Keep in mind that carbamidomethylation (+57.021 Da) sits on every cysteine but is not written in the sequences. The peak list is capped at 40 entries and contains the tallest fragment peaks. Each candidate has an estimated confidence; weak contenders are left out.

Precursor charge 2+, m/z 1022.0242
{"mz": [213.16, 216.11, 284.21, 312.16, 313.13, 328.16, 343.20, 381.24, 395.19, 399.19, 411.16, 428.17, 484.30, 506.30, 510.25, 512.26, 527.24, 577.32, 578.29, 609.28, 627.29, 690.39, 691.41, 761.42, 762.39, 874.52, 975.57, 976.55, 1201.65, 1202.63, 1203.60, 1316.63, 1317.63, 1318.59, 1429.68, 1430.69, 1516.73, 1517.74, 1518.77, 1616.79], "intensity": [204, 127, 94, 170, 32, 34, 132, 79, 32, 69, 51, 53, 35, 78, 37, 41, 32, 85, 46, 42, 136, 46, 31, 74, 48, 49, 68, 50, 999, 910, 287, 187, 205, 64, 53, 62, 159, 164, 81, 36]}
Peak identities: y3+ +PAR at 343.20 | y5+ +AY at 577.32 | y6+ +L at 690.39 | y7+ +A at 761.42 | y8+ +L at 874.52 | y9+ +T at 975.57 | y11+ +PE at 1201.65 | y12+ +D at 1316.63 | y14+ +SL at 1516.73 | b4+ at 428.17 | b5+ +V at 527.24 | b4-NH3+ at 411.16 | internal PDVS at 399.19 | internal PDVSL at 512.26 | internal PDVSLD at 627.29 | y12+ iso1 at 1317.63 | y14+ iso1 at 1517.74
Plausible peptides:
#1 TNPDVSLDPETLALAYPAR (99%)
Source protein: Photosystem II extrinsic protein V (psbV, Q111E9)
Organism: Trichodesmium erythraeum
Residues the ladder does not order: T1-D4, S6-L7, P9-E10, A15-Y16, P17-R19

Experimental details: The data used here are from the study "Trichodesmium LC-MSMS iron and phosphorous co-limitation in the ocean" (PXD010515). Sample from Trichodesmium erythraeum IMS101. Experimental condition: strain: IMS101. The proteins were cleaved with trypsin. MS/MS acquired on Orbitrap Fusion.